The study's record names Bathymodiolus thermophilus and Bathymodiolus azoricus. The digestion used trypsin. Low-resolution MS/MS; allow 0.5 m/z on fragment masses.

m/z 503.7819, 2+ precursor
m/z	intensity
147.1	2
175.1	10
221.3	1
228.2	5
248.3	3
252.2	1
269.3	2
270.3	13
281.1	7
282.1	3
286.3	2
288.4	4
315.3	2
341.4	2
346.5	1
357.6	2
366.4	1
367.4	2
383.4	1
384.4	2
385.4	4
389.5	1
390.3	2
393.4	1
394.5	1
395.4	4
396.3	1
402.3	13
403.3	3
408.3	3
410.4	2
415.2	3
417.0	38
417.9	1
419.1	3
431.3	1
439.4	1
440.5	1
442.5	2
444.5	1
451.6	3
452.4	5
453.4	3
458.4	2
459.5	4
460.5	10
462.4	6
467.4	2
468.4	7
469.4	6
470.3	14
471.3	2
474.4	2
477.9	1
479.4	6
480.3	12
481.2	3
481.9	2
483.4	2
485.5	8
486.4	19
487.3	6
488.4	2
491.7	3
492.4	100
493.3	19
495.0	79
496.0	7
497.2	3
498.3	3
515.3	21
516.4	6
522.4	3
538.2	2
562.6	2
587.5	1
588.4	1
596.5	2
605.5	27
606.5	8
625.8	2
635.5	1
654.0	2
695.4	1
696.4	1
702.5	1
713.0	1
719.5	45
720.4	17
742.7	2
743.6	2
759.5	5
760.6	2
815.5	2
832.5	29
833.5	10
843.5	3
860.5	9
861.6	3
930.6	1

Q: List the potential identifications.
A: SSLNLPFTK (confidence 99%)

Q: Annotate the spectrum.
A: y2 = 248.3, y3 = 395.4, y4 = 492.4, y5 = 605.5, y6 = 719.5, y7 = 832.5, y7^2+ = 417.0, y8^2+ = 460.5, b2 = 175.1, b3 = 288.4, b4 = 402.3, b5 = 515.3, b7 = 759.5, b8 = 860.5, b3-H2O = 270.3, b5-NH3 = 498.3, b8-NH3 = 843.5, precursor-H2O^2+ = 495.0, y3 13C = 396.3, b4 13C = 403.3, y4 13C = 493.3, b5 13C = 516.4, y5 13C = 606.5, y6 13C = 720.4, b7 13C = 760.6, y7 13C = 833.5, b8 13C = 861.6

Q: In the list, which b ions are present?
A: b2, b3, b4, b5, b7 and b8.

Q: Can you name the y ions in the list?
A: y2, y3, y4, y5, y6, y7 and y8.

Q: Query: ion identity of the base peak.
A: Assignment for m/z 492.4: y4, i.e. the last 4 residues (PFTK), charge 1+.